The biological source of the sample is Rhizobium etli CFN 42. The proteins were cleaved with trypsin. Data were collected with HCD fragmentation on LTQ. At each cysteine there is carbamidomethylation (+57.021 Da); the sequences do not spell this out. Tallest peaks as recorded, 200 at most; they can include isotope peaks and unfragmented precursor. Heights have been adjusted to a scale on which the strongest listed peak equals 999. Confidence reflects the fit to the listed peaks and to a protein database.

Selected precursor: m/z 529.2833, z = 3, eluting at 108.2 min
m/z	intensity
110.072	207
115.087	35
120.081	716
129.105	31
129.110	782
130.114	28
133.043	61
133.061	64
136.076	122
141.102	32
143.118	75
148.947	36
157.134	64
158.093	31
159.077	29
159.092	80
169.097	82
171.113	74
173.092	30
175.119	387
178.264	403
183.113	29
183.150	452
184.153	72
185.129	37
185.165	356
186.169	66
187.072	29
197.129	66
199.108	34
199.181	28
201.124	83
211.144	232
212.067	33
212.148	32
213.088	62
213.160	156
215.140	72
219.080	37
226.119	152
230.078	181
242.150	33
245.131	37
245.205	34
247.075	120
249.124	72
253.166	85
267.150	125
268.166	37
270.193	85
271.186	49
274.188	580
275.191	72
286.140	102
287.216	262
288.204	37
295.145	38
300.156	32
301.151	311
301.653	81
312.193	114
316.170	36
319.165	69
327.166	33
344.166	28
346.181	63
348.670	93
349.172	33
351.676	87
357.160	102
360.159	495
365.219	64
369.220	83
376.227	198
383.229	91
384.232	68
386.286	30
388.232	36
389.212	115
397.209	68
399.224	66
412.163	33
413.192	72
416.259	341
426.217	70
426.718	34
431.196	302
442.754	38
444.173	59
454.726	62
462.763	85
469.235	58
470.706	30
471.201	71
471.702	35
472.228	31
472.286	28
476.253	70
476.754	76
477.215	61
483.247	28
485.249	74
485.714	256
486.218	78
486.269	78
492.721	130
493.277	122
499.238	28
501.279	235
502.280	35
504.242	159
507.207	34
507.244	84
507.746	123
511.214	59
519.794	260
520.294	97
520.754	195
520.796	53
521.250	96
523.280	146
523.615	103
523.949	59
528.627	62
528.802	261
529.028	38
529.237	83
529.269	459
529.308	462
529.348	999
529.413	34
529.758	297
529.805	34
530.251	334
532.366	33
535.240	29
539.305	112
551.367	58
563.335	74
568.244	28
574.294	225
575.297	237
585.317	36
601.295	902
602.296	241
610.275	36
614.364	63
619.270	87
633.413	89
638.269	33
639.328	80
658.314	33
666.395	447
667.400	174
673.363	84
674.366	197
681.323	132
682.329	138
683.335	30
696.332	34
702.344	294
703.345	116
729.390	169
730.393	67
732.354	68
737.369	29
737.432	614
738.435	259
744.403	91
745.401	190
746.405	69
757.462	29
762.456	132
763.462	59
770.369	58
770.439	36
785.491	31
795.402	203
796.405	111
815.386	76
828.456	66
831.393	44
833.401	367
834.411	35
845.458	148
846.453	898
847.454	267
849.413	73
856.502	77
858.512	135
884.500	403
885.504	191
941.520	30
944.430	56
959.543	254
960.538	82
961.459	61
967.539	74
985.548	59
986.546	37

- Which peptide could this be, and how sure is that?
  LRPALDAFTPDDVR
How sure: 99%

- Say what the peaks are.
  immonium F at 120.08; y1-NH3 at 158.09; y1 at 175.12; b2-NH3 at 253.17; b2 at 270.19; y2 at 274.19; y2 iso1 at 275.19; internal-ALD at 300.16; y5++ at 301.15; y5++ iso1 at 301.65; y6++ at 351.68; b7++ at 369.22; y3 at 389.21; internal-PALD at 397.21; b8++ at 442.75; b9++ at 493.28; y4 at 504.24; parent-H2O+++ at 523.28; parent-H2O+++ iso1 at 523.62; parent-H2O+++ iso2 at 523.95; b5 at 551.37; y5 at 601.30; y5 iso1 at 602.30; b6 at 666.40; b6 iso1 at 667.40; y6 at 702.34; y6 iso1 at 703.35; b7 at 737.43; b7 iso1 at 738.44; y7 at 849.41; a8 at 856.50; b8 at 884.50; b8 iso1 at 885.50; b9-H2O at 967.54; b9 at 985.55; b9 iso1 at 986.55